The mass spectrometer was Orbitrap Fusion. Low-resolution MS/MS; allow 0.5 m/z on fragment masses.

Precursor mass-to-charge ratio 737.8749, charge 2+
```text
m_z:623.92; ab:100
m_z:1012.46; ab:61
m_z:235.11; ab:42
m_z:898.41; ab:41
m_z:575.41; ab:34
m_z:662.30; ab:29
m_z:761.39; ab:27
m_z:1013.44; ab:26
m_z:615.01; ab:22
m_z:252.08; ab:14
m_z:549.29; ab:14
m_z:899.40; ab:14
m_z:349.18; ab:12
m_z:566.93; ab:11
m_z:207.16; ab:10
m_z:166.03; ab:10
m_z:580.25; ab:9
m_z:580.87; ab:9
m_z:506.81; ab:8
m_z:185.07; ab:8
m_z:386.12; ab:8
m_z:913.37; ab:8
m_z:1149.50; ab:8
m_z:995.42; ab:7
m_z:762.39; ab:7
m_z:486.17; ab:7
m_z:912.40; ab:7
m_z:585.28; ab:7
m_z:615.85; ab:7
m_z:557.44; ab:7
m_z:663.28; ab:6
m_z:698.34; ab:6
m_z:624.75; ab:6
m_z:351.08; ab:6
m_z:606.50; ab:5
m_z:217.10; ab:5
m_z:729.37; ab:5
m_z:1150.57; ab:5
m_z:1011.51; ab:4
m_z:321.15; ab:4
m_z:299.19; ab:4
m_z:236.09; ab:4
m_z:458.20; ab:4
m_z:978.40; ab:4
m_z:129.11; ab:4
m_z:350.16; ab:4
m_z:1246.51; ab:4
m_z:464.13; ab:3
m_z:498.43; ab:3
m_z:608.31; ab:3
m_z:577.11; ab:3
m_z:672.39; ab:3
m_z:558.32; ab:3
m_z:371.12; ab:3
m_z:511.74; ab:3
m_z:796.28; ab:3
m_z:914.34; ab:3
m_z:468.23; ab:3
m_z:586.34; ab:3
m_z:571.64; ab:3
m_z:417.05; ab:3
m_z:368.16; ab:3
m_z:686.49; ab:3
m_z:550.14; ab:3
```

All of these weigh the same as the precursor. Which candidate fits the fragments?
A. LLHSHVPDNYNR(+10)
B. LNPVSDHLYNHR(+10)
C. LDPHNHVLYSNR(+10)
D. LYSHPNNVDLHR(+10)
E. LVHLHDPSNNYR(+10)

Which one? C, LDPHNHVLYSNR(+10).

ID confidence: almost certain
Peak identities: 185.07 -> y1 +R(+10), 299.19 -> y2 +N, 386.12 -> y3 +S, 549.29 -> y4 +Y, 662.30 -> y5 +L, 761.39 -> y6 +V, 898.41 -> y7 +H, 1012.46 -> y8 +N, 506.81 -> y8^2, 1149.50 -> y9 +H, 575.41 -> y9^2, 1246.51 -> y10 +P, 623.92 -> y10^2, 577.11 -> b5, 368.16 -> y3-18, 995.42 -> y8-17, 615.01 -> y10-18^2, 796.28 -> b7-17, 550.14 -> y4+i, 663.28 -> y5+i, 762.39 -> y6+i, 899.40 -> y7+i, 1013.44 -> y8+i, 1150.57 -> y9+i